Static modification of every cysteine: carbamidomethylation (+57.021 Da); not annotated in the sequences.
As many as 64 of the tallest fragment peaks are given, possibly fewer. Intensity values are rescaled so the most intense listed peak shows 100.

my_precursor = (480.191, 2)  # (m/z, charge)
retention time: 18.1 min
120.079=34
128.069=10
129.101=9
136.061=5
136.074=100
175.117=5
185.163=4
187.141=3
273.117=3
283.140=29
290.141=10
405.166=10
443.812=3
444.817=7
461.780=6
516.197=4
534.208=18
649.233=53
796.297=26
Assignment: YFDEDRD
Confidence: almost certain
Modifications: none; Chemical formula: C41H54N10O17; Calculated monoisotopic mass: 958.3668 Da; Measured neutral mass: 958.367 Da; Residues the ladder does not order: R6-D7
Peak labels: 120.079 imm. F | 136.074 imm. Y | 273.117 y2-NH3 | 283.140 a2 | 290.141 y2 | 405.166 y3 | 516.197 y4-H2O | 534.208 y4 | 649.233 y5 | 796.297 y6

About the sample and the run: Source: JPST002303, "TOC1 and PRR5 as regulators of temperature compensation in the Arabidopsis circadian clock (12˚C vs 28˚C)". Source organism: Arabidopsis thaliana. The proteins underwent trypsin digestion. Instrument and fragmentation method: Orbitrap Exploris 480, HCD.